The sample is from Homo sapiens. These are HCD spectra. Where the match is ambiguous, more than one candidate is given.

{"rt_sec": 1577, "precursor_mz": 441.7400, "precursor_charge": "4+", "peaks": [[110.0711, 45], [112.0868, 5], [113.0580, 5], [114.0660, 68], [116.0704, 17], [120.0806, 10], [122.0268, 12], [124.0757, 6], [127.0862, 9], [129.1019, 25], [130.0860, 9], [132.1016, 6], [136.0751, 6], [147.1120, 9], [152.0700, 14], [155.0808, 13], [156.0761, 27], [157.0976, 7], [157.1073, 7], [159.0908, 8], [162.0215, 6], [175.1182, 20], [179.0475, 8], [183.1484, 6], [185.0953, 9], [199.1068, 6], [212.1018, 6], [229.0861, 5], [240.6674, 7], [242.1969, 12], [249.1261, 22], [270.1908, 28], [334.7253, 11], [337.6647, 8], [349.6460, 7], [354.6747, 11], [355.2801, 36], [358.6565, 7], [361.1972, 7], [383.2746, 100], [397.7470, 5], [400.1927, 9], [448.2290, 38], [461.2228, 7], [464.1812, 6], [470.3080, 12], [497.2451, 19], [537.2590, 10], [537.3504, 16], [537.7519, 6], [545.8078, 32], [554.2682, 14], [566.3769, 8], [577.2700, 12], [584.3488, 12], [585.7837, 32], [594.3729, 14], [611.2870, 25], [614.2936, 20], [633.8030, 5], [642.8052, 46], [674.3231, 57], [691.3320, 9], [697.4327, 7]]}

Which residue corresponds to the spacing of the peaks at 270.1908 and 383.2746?
With a residue mass of 113.0841, leucine or isoleucine (L/I) matches the gap of 113.0838.

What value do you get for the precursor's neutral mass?
1762.931 Da, i.e. (m/z − 1.00728) × 4.

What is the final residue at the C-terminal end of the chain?
Arginine [R].

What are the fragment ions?
175.1182	y1
361.1972	y2
448.2290	y3
577.2700	y4
674.3231	y5
337.6647	y5^2
537.2590	y9^2
585.7837	y10^2
614.2936	y11^2
642.8052	y12^2
691.3320	y13^2
461.2228	y13^3
270.1908	b2
383.2746	b3
240.6674	b4^2
537.3504	b5
594.3729	b6
545.8078	b11^2
157.1073	y1-H2O
633.8030	y12-H2O^2
127.0862	b2-NH3^2
242.1969	a2
355.2801	a3
566.3769	a6
155.0808	internal PG
212.1018	internal PGG
400.1927	internal GRAD
497.2451	internal PGRAD
112.0868	imm(R-NH3)
159.0908	imm(W)

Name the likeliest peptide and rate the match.
RLLPGGPGRADPESWR (near certain)

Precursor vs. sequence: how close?
Calc. m/z 441.7380, error +4.6 ppm.

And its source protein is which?
Transmembrane protein 178A (TMEM178A, Q8NBL3), residues 76 to 91.